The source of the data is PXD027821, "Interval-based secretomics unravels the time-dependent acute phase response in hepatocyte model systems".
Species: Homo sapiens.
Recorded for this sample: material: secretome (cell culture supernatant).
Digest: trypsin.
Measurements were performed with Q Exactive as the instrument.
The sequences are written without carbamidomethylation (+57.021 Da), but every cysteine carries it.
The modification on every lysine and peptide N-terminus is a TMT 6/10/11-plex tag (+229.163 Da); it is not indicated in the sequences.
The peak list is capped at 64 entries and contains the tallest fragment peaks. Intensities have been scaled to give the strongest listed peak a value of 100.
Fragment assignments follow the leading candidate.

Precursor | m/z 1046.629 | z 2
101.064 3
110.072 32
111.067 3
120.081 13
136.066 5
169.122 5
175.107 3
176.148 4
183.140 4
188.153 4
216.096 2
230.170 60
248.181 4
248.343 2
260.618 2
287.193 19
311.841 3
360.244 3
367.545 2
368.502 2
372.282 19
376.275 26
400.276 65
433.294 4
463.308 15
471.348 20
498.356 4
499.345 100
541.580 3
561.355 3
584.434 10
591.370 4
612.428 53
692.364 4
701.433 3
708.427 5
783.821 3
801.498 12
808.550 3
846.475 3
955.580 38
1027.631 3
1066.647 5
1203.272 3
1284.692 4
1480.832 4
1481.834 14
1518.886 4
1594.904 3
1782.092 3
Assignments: {"QS internal": 216.096, "whole tag": 230.170, "b(1)": 287.193, "a(2)": 372.282, "y(1)": 376.275, "b(2)": 400.276, "y(2)": 463.308, "a(3)": 471.348, "b(3)": 499.345, "a(4)": 584.434, "y(3)": 591.370, "b(4)": 612.428, "y(5)": 801.498, "b(6)": 808.550, "y(7)": 955.580, "b(10)": 1066.647, "y(14)": 1480.832}
Candidates:
- GLVLPVGGGSAPGPLQSK	very strong, 99%
Modified residues: only the fixed ones; Molecular formula: C89[13C]8H164N22[15N]2O26; Calculated monoisotopic mass: 2091.2458 Da; Cleavages seen: 11 of 17; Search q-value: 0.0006; Source protein: Mediator of RNA polymerase II transcription subunit 25 (MED25, Q71SY5); Position in protein: 225-242; Protein's organism: Homo sapiens; Neutral mass: 2091.243 Da; Residues whose order the peaks leave open: P5-V6, G7-S10, P12-G13, P14-L15